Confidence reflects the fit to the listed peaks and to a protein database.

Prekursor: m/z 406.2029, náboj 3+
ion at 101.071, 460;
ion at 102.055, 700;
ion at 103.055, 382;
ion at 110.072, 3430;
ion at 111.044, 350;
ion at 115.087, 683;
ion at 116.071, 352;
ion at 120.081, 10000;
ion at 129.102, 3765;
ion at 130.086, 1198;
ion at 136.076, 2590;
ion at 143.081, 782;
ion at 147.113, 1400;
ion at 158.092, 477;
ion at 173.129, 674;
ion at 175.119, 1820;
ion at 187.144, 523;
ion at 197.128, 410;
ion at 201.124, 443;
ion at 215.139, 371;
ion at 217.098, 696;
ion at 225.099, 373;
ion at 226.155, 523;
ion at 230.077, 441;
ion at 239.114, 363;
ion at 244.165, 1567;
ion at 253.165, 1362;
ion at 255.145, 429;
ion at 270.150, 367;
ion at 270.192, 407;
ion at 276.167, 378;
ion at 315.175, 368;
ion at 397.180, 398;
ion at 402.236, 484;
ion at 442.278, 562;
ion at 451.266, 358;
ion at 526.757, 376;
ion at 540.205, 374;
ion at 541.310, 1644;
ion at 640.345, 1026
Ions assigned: 110.072 (imm H), 120.081 (imm F), 129.102 (y1-H2O), 130.086 (y1-NH3), 147.113 (y1), 173.129 (int(SI-CO)), 187.144 (int(IT-CO)), 197.128 (int(IT-H2O)), 201.124 (int(SI)), 215.139 (int(IT)), 225.099 (int(HS)), 226.155 (y2-H2O), 230.077 (int(ND)), 239.114 (int(TH)), 244.165 (y2), 270.150 (y5(2+)), 397.180 (int(THSA)), 402.236 (y4), 526.757 (y10-NH3(2+)), 640.345 (y6)
Interpretation: FNDSITHSAPK
Estimated confidence: 0.99
Other possibilities: none
Modified residues: none; Precursor error: -1.3 ppm; Share of listed intensity explained: 65%; Protein: GM14169p (Mad1, Q95S25); Residues: 15-25

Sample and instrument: The sample comes from Drosophila melanogaster. The digesting enzyme was trypsin. For these measurements the instrument was Q Exactive and fragmentation was done by HCD.